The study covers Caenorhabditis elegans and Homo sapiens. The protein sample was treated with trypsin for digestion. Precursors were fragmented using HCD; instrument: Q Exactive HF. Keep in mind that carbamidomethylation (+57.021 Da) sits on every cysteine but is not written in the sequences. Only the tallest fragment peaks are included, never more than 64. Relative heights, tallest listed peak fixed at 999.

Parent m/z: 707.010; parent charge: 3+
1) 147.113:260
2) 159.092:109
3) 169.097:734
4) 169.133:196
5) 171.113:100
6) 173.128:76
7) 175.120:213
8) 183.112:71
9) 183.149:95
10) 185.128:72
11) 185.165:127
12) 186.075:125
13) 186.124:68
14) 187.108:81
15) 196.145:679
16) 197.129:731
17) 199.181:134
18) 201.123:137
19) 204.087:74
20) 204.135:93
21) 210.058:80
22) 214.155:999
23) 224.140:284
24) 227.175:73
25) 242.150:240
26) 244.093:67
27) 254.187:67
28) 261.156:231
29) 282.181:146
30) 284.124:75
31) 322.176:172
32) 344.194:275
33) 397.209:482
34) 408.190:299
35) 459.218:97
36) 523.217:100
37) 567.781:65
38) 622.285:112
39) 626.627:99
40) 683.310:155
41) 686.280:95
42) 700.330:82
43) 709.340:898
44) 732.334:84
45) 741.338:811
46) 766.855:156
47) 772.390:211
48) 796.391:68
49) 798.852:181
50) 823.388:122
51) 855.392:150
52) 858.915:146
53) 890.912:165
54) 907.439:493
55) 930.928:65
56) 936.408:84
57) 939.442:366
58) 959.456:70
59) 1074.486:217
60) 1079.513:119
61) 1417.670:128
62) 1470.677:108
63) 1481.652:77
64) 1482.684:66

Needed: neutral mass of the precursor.
Mass (neutral) 2118.008 Da, computed as (m/z − 1.00728) × 3.

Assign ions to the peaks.
214.155 a2+, 709.340 y13-CH4SO++, 741.338 y13++, 907.439 y17-CH4SO++, 397.209 int. PAID, 939.442 y17++, 408.190 y4+, 224.140 b2-H2O+, 344.194 y4-CH4SO+, 147.113 y1+, 242.150 b2+, 261.156 y3+, 798.852 y14++, 322.176 b3-NH3+, 890.912 y16++, 766.855 y14-CH4SO++, 683.310 int. PADRQD, 855.392 y15++, 858.915 y16-CH4SO++, 282.181 int. LPA, 1417.670 y13-CH4SO+, 622.285 y6-CH4SO+, 523.217 y5+, 626.627 y17+++, 459.218 y5-CH4SO+, 686.280 y6+, 204.135 y2+, 732.334 y13-H2O++, 187.108 y2-NH3+, 284.124 int. DPA, 186.124 y2-H2O+, 930.928 y17-NH3++

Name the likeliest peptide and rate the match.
{"QLPAIDPADRQDIYDM(+15.99)GGK": 0.99}